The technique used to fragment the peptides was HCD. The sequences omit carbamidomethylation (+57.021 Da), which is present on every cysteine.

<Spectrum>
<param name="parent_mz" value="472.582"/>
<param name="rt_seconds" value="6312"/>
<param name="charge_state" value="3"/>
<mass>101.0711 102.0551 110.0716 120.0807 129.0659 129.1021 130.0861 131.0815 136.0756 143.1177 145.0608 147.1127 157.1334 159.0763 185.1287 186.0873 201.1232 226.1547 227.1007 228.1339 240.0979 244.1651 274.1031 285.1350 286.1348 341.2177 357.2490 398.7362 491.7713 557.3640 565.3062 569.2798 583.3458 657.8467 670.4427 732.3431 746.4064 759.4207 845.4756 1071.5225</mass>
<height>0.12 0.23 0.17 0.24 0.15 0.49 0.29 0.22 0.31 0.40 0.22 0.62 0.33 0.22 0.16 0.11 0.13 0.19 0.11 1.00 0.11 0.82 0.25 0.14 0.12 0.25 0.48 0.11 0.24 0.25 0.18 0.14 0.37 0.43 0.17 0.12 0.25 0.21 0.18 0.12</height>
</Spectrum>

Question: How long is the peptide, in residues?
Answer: A total of 12 residues.

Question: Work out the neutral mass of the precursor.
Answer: 1414.724 Da. Working: subtract the proton mass 1.00728 from the m/z, then multiply by 3.

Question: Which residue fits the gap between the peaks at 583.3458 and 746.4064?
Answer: Difference 163.0606, in line with tyrosine (Y) (residue mass 163.0633).

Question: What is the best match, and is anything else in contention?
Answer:
1) TGQFHVYPELPK (very high, 99%)

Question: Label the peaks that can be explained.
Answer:
- 101.0711: imm. Q
- 102.0551: imm. E
- 110.0716: imm. H
- 120.0807: imm. F
- 129.1021: y1-H2O
- 130.0861: y1-NH3
- 131.0815: a2
- 136.0756: imm. Y
- 147.1127: y1
- 159.0763: b2
- 186.0873: int. GQ
- 226.1547: y2-H2O
- 227.1007: int. PE
- 244.1651: y2
- 285.1350: int. FH
- 286.1348: b5++
- 357.2490: y3
- 491.7713: y8++
- 565.3062: y9++
- 583.3458: y5
- 657.8467: y11++
- 746.4064: y6
- 845.4756: y7

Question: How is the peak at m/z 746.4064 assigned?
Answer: m/z 746.4064: y6, the last 6 residues (YPELPK), charge 1+.

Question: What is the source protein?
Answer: Cell adhesion molecule CEACAM1 (CEACAM1, P13688), residues 135 to 146; the same sequence is also encoded elsewhere (other genes: 1).

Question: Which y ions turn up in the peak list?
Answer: y1, y2, y3, y5, y6, y7, y8, y9 and y11.

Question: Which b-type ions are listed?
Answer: b2 and b5.